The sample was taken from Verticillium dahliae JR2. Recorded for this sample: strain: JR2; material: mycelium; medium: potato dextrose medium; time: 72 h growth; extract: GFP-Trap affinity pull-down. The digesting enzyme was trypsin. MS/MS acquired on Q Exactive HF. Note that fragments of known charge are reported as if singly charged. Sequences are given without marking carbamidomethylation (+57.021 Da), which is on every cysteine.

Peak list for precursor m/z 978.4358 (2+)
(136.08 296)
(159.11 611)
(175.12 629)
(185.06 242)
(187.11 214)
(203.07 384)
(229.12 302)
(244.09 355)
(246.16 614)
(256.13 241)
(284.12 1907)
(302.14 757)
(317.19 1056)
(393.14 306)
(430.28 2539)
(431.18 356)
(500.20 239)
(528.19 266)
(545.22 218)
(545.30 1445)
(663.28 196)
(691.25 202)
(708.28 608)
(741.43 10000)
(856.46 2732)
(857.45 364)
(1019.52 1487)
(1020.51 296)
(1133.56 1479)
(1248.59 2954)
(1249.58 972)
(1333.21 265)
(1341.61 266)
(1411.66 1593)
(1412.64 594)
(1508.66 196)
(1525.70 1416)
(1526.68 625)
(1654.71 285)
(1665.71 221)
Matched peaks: y7 at 741.43 | y11 at 1248.59 | y8 at 856.46 | y4 at 430.28 | b3-H2O at 284.12 | y12 at 1411.66 | y9 at 1019.52 | y10 at 1133.56 | y5 at 545.30 | y13 at 1525.70 | y3 at 317.19 | b3 at 302.14 | y1 at 175.12 | y2 at 246.16 | internal-SV-CO at 159.11 | b6 at 708.28 | b2 at 203.07 | b4 at 431.18 | internal-EN at 244.09 | internal-NYD at 393.14 | internal-VE at 229.12 | imm(Y) at 136.08 | b5-NH3 at 528.19 | b2-H2O at 185.06 | b5 at 545.22 | internal-SV at 187.11 | b6-NH3 at 691.25 | y13-NH3 at 1508.66
Candidate peptides:
  DSVENYDNYDPVDLAAR (prob. 0.99)
Mods: none; Formula: C83H122N22O33; Precursor error: +1.3 ppm; Matched intensity: 89%; Backbone bonds with an ion: 14 of 16; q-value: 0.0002; Protein: Clathrin heavy chain (BJF96_g10103, A0A2J8E1J3); Position in protein: 1489-1505